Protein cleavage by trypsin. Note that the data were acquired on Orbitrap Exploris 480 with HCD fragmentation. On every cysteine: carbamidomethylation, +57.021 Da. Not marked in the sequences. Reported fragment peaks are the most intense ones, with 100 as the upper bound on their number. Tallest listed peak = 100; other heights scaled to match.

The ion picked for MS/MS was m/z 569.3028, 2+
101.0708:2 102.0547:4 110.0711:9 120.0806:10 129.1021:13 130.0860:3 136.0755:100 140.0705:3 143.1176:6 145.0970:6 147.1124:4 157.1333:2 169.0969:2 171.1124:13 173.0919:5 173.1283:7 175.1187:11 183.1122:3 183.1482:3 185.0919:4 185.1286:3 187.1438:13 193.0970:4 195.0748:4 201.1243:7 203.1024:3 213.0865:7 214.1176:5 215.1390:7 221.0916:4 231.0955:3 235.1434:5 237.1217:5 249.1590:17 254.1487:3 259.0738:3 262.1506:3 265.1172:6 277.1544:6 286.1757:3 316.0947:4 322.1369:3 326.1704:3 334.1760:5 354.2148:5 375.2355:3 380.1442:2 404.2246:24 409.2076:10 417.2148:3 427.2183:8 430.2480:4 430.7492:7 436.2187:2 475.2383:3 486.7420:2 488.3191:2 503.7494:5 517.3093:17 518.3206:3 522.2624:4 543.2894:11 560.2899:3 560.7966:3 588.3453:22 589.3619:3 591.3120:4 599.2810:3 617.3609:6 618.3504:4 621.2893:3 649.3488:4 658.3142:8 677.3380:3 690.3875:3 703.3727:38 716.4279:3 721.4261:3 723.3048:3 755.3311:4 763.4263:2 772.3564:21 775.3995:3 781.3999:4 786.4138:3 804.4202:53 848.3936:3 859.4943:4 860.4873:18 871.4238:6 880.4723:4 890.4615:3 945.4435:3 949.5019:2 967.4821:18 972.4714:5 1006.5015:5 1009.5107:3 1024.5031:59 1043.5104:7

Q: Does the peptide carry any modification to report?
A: No modifications to list.

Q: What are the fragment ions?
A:
  136.0755 Imm-Y
  143.1176 a2
  145.0970 internal-TA-CO
  157.1333 internal-AL-CO
  171.1124 b2
  173.0919 internal-TA
  175.1187 y1
  185.1286 internal-AL
  193.0970 internal-GY-CO
  221.0916 internal-GY
  237.1217 internal-YT-CO
  265.1172 internal-YT
  322.1369 internal-GYT
  334.1760 b3
  380.1442 internal-YTD
  404.2246 y4
  417.2148 b4-H2O
  475.2383 y9-H2O^2
  503.7494 y10-H2O^2
  517.3093 y5
  560.2899 p-H2O^2
  560.7966 p-H2O^2 isotope
  588.3453 y6
  621.2893 b6
  703.3727 y7
  786.4138 y8-H2O
  804.4202 y8
  967.4821 y9
  1006.5015 y10-H2O
  1024.5031 y10

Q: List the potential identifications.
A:
* IGYTDALGTAR: probable, 90%

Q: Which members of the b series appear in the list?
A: b2, b3 and b6.